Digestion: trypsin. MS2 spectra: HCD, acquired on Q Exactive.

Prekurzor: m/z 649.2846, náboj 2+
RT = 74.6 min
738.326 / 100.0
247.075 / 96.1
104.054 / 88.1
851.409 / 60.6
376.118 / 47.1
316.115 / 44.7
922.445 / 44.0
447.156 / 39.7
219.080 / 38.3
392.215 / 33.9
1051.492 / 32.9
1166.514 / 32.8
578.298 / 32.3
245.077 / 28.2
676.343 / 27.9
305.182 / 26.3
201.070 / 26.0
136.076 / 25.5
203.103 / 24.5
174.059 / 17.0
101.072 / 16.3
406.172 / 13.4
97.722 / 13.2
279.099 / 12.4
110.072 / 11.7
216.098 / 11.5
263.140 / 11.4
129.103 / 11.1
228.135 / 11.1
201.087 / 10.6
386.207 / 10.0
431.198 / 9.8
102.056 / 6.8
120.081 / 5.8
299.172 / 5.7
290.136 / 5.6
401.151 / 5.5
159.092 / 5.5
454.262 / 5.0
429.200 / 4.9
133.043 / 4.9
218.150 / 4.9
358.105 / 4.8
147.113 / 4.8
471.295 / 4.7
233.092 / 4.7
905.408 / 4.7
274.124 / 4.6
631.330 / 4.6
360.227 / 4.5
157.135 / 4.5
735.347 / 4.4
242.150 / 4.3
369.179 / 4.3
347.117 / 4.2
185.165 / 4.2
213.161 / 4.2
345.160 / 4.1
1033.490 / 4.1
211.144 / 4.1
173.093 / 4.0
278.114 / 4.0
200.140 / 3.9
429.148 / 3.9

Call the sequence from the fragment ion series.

The 2+ precursor ion, m/z 649.2846, has neutral mass 1296.555 Da.

y ladder as read from the C-terminus, with water plus a proton (19.018) as the base:
y1 147.113: +128.095 = K
y2 218.150: +71.037 = A
y3 305.182: +87.032 = S
y4 392.215: +87.033 = S
y5 578.298: +186.083 = W
y6 738.326: +160.028 = C(+57.02)
y7 851.409: +113.083 = L/I
y8 922.445: +71.036 = A
y9 1051.492: +129.047 = E
y10 1166.514: +115.022 = D
Delta mass, final y ion to intact peptide (MH+): 131.05 = M

b fragments, read from the N-terminus, starting with one proton (1.007):
b2 247.075: +246.068 = a gap consistent with D + M
b3 376.118: +129.043 = E
b4 447.156: +71.038 = A

Result: MDEAIC[+57.0215]WSSAK, 1296.548 Da (calculated). The steps do not tell L from I, so the letters chosen there are not shown by the ladders.

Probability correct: 99%
Peak identities: 102.056 -> imm(E), 104.054 -> imm(M), 129.103 -> y1-H2O, 133.043 -> imm(C(cam)), 147.113 -> y1, 159.092 -> imm(W), 173.093 -> internal EA-CO, 200.140 -> y2-H2O, 201.087 -> internal EA, 218.150 -> y2, 219.080 -> a2, 245.077 -> internal DE, 247.075 -> b2, 274.124 -> internal IC[+57.0215], 305.182 -> y3, 316.115 -> internal DEA, 345.160 -> internal AIC[+57.0215], 347.117 -> internal C[+57.0215]W, 358.105 -> b3-H2O, 376.118 -> b3, 392.215 -> y4, 429.148 -> b4-H2O, 429.200 -> internal DEAI, 447.156 -> b4, 578.298 -> y5, 738.326 -> y6, 851.409 -> y7, 922.445 -> y8, 1051.492 -> y9, 1166.514 -> y10